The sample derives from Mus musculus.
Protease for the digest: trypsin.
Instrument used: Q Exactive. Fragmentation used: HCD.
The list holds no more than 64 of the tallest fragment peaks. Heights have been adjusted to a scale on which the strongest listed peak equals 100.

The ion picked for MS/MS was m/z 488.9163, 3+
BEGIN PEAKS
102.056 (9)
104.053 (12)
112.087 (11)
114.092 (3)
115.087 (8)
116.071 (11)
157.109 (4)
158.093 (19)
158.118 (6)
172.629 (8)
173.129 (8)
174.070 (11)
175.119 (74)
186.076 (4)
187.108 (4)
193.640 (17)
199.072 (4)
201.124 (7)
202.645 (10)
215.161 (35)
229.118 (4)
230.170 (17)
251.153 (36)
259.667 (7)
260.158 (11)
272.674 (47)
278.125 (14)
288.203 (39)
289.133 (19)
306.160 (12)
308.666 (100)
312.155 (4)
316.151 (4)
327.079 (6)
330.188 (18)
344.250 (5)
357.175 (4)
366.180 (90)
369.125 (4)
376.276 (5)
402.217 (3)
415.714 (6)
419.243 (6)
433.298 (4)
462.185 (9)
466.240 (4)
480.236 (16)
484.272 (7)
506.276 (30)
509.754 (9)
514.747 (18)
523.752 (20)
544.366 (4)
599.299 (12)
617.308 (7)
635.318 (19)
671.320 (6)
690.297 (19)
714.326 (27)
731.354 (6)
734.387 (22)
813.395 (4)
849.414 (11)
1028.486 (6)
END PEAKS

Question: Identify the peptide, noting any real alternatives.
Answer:
#1 [TMT6plex]-RDDDVESIMR - near certain

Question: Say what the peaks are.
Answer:
y1+: 175.119
y2+: 306.160
y3+: 419.243
y4+: 506.276
y5+: 635.318
y6+: 734.387
y7+: 849.414
b1++: 193.640
b2++: 251.153
b3++: 308.666
b4+: 731.354
b4++: 366.180
b5++: 415.714
b6++: 480.236
b7++: 523.752
y1-H2O+: 157.109
y1-NH3+: 158.093
y2-NH3+: 289.133
y3-NH3+: 402.217
y5-H2O+: 617.308
b2-NH3+: 484.272
b3-NH3+: 599.299
b4-NH3+: 714.326
b4-H2O++: 357.175
b5-NH3+: 813.395
b7-H2O+: 1028.486
b7-H2O++: 514.747
SI-CO internal: 173.129
SI internal: 201.124
VE internal: 229.118
VES internal: 316.151
Imm-E: 102.056
Imm-M: 104.053
Imm-R-NH3: 112.087
intact tag: 230.170

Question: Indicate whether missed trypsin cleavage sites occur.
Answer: Missed cleavages: 1; C-terminal to R1.

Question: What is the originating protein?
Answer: Myosin XVIIIb (Myo18b, E9PV66), residues 2591 to 2600.

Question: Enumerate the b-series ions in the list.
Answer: b1, b2, b3, b4, b5, b6 and b7.

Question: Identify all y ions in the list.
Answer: y1, y2, y3, y4, y5, y6 and y7.